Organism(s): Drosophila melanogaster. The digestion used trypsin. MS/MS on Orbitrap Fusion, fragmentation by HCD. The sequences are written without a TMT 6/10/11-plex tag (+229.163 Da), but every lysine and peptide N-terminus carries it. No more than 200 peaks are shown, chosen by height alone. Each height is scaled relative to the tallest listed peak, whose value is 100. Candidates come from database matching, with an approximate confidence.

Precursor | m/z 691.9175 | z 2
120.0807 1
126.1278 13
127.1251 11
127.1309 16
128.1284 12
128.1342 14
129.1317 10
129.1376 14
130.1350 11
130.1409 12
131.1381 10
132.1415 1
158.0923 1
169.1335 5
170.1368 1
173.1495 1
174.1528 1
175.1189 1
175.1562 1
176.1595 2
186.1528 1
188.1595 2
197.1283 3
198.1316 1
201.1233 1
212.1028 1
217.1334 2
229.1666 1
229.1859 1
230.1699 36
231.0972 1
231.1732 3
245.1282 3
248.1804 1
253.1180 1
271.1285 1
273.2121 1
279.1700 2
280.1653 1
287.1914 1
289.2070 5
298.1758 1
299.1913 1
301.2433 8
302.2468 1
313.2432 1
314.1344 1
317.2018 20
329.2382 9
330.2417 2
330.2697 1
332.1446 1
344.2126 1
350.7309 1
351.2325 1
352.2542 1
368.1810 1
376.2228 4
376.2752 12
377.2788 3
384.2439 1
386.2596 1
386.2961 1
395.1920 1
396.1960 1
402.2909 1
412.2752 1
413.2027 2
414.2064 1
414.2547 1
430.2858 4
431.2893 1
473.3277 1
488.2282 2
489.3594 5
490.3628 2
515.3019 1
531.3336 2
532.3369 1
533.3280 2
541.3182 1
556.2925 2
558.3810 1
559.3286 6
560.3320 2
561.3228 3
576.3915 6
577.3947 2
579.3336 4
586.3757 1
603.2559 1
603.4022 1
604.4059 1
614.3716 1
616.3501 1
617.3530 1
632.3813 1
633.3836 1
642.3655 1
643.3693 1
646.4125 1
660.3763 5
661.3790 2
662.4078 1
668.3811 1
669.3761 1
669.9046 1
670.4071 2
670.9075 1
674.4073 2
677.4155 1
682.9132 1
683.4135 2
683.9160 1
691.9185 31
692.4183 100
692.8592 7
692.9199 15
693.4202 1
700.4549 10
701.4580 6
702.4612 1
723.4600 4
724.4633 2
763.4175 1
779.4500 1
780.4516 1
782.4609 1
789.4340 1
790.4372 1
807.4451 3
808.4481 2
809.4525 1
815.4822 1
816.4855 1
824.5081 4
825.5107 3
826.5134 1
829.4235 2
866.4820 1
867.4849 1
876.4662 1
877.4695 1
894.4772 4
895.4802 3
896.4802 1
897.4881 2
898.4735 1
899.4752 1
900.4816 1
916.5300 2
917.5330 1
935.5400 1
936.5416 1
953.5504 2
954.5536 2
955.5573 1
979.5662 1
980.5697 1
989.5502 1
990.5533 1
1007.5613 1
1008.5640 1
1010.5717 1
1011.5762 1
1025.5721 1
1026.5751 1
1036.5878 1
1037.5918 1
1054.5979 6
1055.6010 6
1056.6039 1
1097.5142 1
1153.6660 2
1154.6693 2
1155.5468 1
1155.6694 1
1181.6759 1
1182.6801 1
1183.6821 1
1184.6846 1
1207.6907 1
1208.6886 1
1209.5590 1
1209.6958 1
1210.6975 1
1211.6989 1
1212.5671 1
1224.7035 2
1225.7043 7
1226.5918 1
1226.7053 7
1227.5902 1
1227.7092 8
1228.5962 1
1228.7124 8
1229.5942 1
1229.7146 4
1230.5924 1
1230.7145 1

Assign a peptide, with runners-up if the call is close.
VTETFSLK
Estimated probability: 99%

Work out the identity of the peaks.
376.2752 (y1), 489.3594 (y2), 576.3915 (y3), 723.4600 (y4), 824.5081 (y5), 953.5504 (y6), 1054.5979 (y7), 329.2382 (b1), 430.2858 (b2), 559.3286 (b3), 660.3763 (b4), 807.4451 (b5), 894.4772 (b6), 1007.5613 (b7), 558.3810 (y3-18), 935.5400 (y6-18), 1036.5878 (y7-18), 412.2752 (b2-18), 541.3182 (b3-18), 642.3655 (b4-18), 789.4340 (b5-18), 876.4662 (b6-18), 989.5502 (b7-18), 301.2433 (a1), 402.2909 (a2), 531.3336 (a3), 632.3813 (a4), 779.4500 (a5), 866.4820 (a6), 979.5662 (a7), 682.9132 (p-18^2+), 691.9185 (p^2+), 314.1344 (internal TET-18), 332.1446 (internal TET), 120.0807 (F immonium), 230.1699 (tag ion), 126.1278 (reporter), 127.1251 (reporter), 127.1309 (reporter), 128.1284 (reporter), 128.1342 (reporter), 129.1317 (reporter), 129.1376 (reporter), 130.1350 (reporter), 130.1409 (reporter), 131.1381 (reporter), 132.1415 (reporter 13C), 231.1732 (tag ion 13C), 302.2468 (a1 13C), 330.2417 (b1 13C), 377.2788 (y1 13C), 431.2893 (b2 13C), 490.3628 (y2 13C), 532.3369 (a3 13C), 560.3320 (b3 13C), 577.3947 (y3 13C), 633.3836 (a4 13C), 643.3693 (b4-18 13C), 661.3790 (b4 13C), 683.4135 (p-18^2+ 13C), 683.9160 (p-18^2+ 13C2), 724.4633 (y4 13C), 780.4516 (a5 13C), 790.4372 (b5-18 13C), 808.4481 (b5 13C), 809.4525 (b5 13C2), 825.5107 (y5 13C), 826.5134 (y5 13C2), 867.4849 (a6 13C), 877.4695 (b6-18 13C), 895.4802 (b6 13C), 896.4802 (b6 13C2), 936.5416 (y6-18 13C), 954.5536 (y6 13C), 955.5573 (y6 13C2), 980.5697 (a7 13C), 990.5533 (b7-18 13C), 1008.5640 (b7 13C), 1037.5918 (y7-18 13C), 1055.6010 (y7 13C), 1056.6039 (y7 13C2)

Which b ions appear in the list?
b1, b2, b3, b4, b5, b6 and b7.

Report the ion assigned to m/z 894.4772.
The annotation at m/z 894.4772 is b6, which stands for the first 6 residues (VTETFS), charge 1+.